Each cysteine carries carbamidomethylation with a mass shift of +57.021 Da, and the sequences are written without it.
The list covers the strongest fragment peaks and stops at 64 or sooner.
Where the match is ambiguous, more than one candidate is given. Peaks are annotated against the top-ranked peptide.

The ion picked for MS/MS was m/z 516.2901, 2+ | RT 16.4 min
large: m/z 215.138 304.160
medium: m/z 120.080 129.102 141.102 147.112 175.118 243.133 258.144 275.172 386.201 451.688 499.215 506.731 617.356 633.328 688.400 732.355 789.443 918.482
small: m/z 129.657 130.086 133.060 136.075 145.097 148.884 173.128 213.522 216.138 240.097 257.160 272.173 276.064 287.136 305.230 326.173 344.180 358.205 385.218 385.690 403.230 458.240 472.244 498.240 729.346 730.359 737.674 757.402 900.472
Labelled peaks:
mz,ion
147.112,y(1)+
275.172,y(2)+
403.230,y(3)+
617.356,y(5)+
688.400,y(6)+
789.443,y(7)+
918.482,y(8)+
243.133,b(2)+
344.180,b(3)+
757.402,b(7)+
129.102,y(1)-H2O+
130.086,y(1)-NH3+
257.160,y(2)-H2O+
258.144,y(2)-NH3+
385.218,y(3)-H2O+
386.201,y(3)-NH3+
900.472,y(8)-H2O+
326.173,b(3)-H2O+
215.138,a(2)+
Potential peptides:
  LETATIQQK - almost certain, 99%
Monoisotopic mass: 1030.5659 Da | Error: -0.2 ppm | Explained intensity: 43% | Bonds covered: 7 of 8 | Protein's organism: Caenorhabditis elegans

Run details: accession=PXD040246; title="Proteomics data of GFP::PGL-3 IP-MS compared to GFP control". Sample origin: Caenorhabditis elegans. Sample conditions: material: embryos; treatment: heat stress (26 °C); extract: GFP-Trap immunoprecipitation. The peptides come from proteins digested with trypsin. Mass spectrometer Orbitrap Exploris 480, fragmentation HCD.